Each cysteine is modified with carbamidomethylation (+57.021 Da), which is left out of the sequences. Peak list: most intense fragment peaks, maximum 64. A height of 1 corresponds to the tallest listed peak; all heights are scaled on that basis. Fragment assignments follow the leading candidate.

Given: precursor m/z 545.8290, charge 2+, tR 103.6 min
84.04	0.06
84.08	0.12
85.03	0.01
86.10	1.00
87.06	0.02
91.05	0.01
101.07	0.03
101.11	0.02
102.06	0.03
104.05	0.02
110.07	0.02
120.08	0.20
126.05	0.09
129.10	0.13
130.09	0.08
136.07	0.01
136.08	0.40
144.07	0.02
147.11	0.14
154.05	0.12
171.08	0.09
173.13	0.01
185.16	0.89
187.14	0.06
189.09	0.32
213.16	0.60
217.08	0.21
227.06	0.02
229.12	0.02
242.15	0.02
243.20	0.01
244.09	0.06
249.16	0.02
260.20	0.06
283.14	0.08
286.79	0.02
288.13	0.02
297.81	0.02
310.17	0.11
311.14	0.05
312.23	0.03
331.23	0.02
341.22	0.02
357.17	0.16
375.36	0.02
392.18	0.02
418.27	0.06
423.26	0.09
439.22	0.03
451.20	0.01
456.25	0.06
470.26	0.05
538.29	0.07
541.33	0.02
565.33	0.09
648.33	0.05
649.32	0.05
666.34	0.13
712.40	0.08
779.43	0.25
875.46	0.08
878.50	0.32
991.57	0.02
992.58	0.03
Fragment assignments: 84.04 = imm(Q-NH3), 84.08 = imm(K-NH3), 86.10 = imm(L/I), 101.07 = imm(Q), 101.11 = imm(K), 129.10 = y1-H2O+, 130.09 = y1-NH3+, 136.08 = imm(Y), 147.11 = y1+, 185.16 = a2+, 213.16 = b2+, 229.12 = internal DL, 242.15 = internal LQ, 244.09 = internal QD, 310.17 = y2+, 312.23 = b3+, 341.22 = internal VLQ, 357.17 = internal LQD, 392.18 = internal DLY, 423.26 = y3+, 456.25 = internal VLQD, 470.26 = internal LQDL, 538.29 = y4+, 648.33 = y5-H2O+, 649.32 = y5-NH3+, 666.34 = y5+, 779.43 = y6+, 878.50 = y7+
Proposed peptides:
  VLVLQDLYK (prob. 99%)
Modified residues: none; Precursor error: +0.0 ppm; Bond coverage: 7 of 8; Neutral mass: 1089.643 Da; Residues the ladder does not order: V1-L2

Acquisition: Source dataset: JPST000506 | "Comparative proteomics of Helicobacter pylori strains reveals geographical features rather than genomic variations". Recorded for this sample: organism: Helicobacter pylori. Cleaved with trypsin.